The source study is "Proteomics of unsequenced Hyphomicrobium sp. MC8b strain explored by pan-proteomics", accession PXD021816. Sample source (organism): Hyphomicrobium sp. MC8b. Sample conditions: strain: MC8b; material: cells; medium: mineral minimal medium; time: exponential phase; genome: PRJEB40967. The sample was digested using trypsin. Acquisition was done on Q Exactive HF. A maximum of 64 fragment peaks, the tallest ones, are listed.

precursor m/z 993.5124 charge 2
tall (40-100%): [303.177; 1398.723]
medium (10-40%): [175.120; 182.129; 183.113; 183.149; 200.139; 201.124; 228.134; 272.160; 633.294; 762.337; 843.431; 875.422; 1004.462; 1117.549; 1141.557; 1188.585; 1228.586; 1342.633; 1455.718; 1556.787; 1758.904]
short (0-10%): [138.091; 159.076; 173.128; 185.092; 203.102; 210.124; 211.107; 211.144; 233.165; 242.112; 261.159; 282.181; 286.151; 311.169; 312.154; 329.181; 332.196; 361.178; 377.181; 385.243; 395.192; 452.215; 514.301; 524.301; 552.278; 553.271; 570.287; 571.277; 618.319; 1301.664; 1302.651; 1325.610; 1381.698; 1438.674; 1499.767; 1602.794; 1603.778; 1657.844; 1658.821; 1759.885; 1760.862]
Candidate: QVTTGTPIALEIQ[Deamidated]NTDQR - 0.98
Error: +1.9 ppm; Bond coverage: 14 of 17; Order not fixed by the main ion series: Q1-V2, N14-D16
Labelled peaks: y1 at 175.120, y2 at 303.177, y5 at 633.294, y6 at 762.337, y7 at 875.422, y8 at 1004.462, y9 at 1117.549, y10 at 1188.585, y11 at 1301.664, y12 at 1398.723, y13 at 1499.767, y14 at 1556.787, y15 at 1657.844, b2 at 228.134, b3 at 329.181, y2-17 at 286.151, y12-17 at 1381.698, b2-18 at 210.124, b2-17 at 211.107, b3-18 at 311.169, b3-17 at 312.154, b6-18 at 570.287, b6-17 at 571.277, a2 at 200.139, int. TG at 159.076, int. VT-28 at 173.128, int. VT-18 at 183.113, int. PI-28 at 183.149, int. TT-18 at 185.092, int. VT at 201.124, int. TT at 203.102, int. PI at 211.144, int. PIA at 282.181